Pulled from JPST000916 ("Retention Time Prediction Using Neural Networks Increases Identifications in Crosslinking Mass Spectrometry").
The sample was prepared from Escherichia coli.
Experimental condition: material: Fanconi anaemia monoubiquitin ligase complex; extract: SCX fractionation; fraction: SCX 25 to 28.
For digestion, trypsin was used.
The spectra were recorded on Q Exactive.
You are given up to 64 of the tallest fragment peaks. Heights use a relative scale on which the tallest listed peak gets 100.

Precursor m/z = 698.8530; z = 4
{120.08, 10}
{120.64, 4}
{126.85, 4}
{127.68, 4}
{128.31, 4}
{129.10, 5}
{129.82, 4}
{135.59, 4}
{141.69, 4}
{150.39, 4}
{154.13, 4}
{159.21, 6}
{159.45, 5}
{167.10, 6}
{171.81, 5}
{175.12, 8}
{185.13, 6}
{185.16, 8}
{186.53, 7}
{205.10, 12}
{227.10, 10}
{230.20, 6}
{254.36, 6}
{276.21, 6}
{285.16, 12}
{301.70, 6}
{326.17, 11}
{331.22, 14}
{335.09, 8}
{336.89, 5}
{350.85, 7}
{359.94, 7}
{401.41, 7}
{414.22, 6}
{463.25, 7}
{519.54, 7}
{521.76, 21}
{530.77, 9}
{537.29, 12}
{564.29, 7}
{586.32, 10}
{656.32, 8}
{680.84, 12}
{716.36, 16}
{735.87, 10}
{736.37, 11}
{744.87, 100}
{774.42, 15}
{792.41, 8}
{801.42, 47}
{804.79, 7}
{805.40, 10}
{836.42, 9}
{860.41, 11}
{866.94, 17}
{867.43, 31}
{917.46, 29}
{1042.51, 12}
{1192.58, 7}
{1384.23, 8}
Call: QGVLEEFGVTMIGATADAIDKAEDRR, 99%
PTMs: none
Precursor mass error: +0.7 ppm
Share of listed intensity explained: 58%
Cleavages seen: 13 of 25
Taxon: Escherichia coli
Labelled peaks: imm(F) = 120.08, y1 = 175.12, internal AI = 185.13, b3 = 285.16, y2 = 331.22, y9(2+) = 537.29, b6 = 656.32, y12(2+) = 680.84, y13(2+) = 716.36, y14-H2O(2+) = 735.87, y14-H2O(2+) 13C = 736.37, y14(2+) = 744.87, y6 = 774.42, y15-H2O(2+) = 792.41, y15(2+) = 801.42, b8 = 860.41, y16(2+) = 866.94, y16(2+) 13C = 867.43, y17(2+) = 917.46, b10-H2O = 1042.51